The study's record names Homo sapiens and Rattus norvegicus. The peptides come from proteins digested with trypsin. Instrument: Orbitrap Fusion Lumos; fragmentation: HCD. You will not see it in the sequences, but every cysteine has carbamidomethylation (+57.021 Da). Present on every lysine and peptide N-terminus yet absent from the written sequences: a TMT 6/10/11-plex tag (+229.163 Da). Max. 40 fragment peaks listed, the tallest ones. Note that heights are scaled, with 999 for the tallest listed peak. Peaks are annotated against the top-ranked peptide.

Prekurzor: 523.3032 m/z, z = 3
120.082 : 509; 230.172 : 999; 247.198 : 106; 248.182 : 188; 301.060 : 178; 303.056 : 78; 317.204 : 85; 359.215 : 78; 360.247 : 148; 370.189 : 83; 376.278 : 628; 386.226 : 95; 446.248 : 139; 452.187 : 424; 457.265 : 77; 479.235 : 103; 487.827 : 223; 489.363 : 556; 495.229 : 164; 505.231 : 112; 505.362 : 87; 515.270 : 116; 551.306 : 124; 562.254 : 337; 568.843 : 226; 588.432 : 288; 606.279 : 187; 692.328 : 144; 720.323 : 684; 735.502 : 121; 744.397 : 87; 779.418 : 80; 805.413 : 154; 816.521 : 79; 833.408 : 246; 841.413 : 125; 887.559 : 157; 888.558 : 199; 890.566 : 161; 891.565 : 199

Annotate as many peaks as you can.
376.278 -> y1 +K, 489.363 -> y2 +L, 588.432 -> y3 +V, 735.502 -> y4 +F, 359.215 -> b1 +E, 446.248 -> b2 +S, 606.279 -> b3 +C, 720.323 -> b4 +N, 833.408 -> b5 +L, 692.328 -> a4, 805.413 -> a5, 120.082 -> F immonium, 230.172 -> whole tag

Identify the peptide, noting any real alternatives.
ESCNLFVLK
Chance of being right: 99%
Not ruled out: none found

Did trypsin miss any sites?
Zero missed sites.

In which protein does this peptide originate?
72 kDa type IV collagenase (MMP2, P08253, Homo sapiens), residues 63 to 71 (shared; other genes: 1).

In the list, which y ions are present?
y1, y2, y3 and y4.